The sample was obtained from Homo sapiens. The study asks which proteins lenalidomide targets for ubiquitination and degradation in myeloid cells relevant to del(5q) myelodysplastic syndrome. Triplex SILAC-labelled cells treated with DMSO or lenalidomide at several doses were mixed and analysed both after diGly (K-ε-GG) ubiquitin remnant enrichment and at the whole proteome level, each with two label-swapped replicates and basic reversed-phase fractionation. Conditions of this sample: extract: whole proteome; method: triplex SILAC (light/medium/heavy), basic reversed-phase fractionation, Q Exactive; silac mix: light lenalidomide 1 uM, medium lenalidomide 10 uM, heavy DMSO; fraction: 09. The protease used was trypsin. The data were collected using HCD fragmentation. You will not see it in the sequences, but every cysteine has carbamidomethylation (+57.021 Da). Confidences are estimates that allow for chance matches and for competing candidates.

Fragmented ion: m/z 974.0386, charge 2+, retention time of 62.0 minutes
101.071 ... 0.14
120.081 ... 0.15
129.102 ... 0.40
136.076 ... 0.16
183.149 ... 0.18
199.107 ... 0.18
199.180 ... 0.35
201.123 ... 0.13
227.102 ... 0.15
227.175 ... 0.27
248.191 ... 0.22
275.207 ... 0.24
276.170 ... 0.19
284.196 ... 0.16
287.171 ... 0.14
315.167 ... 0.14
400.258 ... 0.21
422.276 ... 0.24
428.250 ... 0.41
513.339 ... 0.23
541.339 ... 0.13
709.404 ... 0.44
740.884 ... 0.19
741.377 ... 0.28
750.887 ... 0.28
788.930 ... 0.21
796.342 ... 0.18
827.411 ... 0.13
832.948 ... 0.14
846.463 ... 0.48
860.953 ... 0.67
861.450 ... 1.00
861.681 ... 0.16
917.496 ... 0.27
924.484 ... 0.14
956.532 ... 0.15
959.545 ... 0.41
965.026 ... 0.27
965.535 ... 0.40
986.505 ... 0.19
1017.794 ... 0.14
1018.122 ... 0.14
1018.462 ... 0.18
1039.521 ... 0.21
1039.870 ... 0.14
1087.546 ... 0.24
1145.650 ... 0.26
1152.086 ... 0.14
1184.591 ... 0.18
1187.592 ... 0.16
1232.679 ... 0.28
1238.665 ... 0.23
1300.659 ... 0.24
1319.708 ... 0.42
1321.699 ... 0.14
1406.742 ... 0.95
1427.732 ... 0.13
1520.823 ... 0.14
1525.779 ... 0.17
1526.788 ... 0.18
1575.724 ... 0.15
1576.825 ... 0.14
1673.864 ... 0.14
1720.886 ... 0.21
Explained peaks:
y(2)	275.207
y(3)	422.276
y(6)	709.404
y(7)	846.463
y(8)	959.545
y(10)	1145.650
y(11)	1232.679
y(12)	1319.708
y(13)	1406.742
y(15)(2+)	788.930
y(17)	1720.886
y(17)(2+)	860.953
y(18)(2+)	917.496
b(2)	227.175
b(3)	284.196
b(5)	428.250
b(6)	541.339
b(13)	1238.665
y(1)-18	129.102
a(2)	199.180
a(6)	513.339
precursor-18(2+)	965.026
precursor-17(2+)	965.535
internal IS	201.123
internal FK	276.170
internal LGSG	315.167
F immonium	120.081
y(17)(2+) M+1	861.450
Possible identities:
  ILGSGISSSSVLHGMVFKK (99%)
Modifications: none
Elemental formula: C87H147N23O25S
Calculated monoisotopic mass: 1946.0659 Da
Precursor mass error: -1.7 ppm
Share of listed intensity explained: 61%
Cleavages seen: 14 of 18
Taxon: Homo sapiens
Measured neutral mass: 1946.063 Da
Residues the ladder does not order: S10-V11, G14-V16